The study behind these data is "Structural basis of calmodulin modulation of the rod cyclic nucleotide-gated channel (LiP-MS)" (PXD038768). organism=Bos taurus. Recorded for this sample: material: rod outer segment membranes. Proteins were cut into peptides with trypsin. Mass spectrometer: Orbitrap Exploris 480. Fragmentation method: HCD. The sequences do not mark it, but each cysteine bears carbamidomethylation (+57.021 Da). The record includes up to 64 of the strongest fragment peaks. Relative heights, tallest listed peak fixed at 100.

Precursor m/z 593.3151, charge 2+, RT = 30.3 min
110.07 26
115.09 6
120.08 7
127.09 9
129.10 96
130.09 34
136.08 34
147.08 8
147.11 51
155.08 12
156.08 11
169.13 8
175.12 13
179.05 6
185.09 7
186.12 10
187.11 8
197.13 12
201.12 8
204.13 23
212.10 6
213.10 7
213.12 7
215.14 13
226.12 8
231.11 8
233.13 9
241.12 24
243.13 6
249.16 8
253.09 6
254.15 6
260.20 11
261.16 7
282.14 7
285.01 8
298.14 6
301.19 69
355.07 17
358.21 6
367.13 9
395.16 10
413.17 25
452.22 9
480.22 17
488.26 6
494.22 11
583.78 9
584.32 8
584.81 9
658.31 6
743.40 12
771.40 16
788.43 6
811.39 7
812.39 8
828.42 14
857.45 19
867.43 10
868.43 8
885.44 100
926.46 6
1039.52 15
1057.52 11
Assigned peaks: 147.11 -> y1 +K, 204.13 -> y2 +G, 301.19 -> y3 +P, 243.13 -> b2 +EI, 658.31 -> b6, 771.40 -> b7 +L, 885.44 -> b8 +N, 1039.52 -> b10 +PG, 129.10 -> y1-H2O, 130.09 -> y1-NH3, 186.12 -> y2-H2O, 187.11 -> y2-NH3, 926.46 -> y9-NH3, 867.43 -> b8-H2O, 215.14 -> a2, 743.40 -> a7, 857.45 -> a8
Possible identities:
1) EIDRGSLNPGK, probability 0.99
Modified residues: none
Elemental formula: C49H84N16O18
Calculated mass: 1184.6149 Da
Precursor mass error: +0.6 ppm
Explained intensity: 50%
Bond coverage: 6 of 10
Protein: hexokinase (HK1, A0A3Q1M0F0)
Species: Bos taurus
Measured neutral mass: 1184.616 Da
Order not shown by the fragments: E1-I2, D3-S6